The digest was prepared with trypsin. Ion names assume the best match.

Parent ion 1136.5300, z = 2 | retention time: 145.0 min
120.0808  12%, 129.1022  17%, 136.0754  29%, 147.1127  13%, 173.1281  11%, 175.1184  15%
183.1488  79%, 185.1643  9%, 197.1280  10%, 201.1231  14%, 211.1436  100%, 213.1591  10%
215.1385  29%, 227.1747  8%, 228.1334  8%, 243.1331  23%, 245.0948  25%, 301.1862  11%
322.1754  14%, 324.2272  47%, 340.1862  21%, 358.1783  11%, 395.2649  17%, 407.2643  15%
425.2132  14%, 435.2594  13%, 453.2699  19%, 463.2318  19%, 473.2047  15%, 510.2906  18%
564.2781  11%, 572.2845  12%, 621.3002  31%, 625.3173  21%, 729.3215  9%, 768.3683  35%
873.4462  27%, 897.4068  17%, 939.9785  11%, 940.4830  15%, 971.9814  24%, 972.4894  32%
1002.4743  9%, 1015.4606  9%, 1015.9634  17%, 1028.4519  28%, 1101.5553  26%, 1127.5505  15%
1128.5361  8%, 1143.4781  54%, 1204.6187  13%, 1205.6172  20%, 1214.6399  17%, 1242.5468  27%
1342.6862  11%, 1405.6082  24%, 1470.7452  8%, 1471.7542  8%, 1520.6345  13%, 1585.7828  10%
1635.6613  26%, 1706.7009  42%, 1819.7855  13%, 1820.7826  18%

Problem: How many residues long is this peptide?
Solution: It has 20 residues.

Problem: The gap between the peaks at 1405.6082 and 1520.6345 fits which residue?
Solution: The interval measures 115.0263 and matches aspartate (D), residue mass 115.0269.

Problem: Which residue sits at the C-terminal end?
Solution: Lysine, symbol K.

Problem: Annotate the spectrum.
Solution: [(147.1127, "y1 +K"), (463.2318, "y4 +GC(+57.02)V"), (564.2781, "y5 +T"), (621.3002, "y6 +G"), (768.3683, "y7 +F"), (1143.4781, "y10 +EMD"), (1242.5468, "y11 +V"), (1405.6082, "y12 +Y"), (1520.6345, "y13 +D"), (1635.6613, "y14 +D"), (1706.7009, "y15 +A"), (1819.7855, "y16 +I"), (1015.4606, "y18++ +PI"), (243.1331, "b2 +EI"), (340.1862, "b3 +P"), (453.2699, "b4 +I"), (129.1022, "y1-H2O"), (322.1754, "b3-H2O"), (435.2594, "b4-H2O"), (215.1385, "a2"), (324.2272, "int IPI"), (395.2649, "int PIIA"), (510.2906, "int PIIAD"), (625.3173, "int PIIADD"), (120.0808, "imm(F)"), (136.0754, "imm(Y)"), (1015.9634, "y18++ M+1"), (1820.7826, "y16 M+1")]

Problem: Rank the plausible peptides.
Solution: EIPIIADDYVEMDFGTGC(+57.02)VK
Posterior probability: 0.99

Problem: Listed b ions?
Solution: b2, b3 and b4.

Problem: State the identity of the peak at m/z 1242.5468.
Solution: Ion y11 is the peak at m/z 1242.5468: the last 11 residues (VEMDFGTGCVK), charge 1+.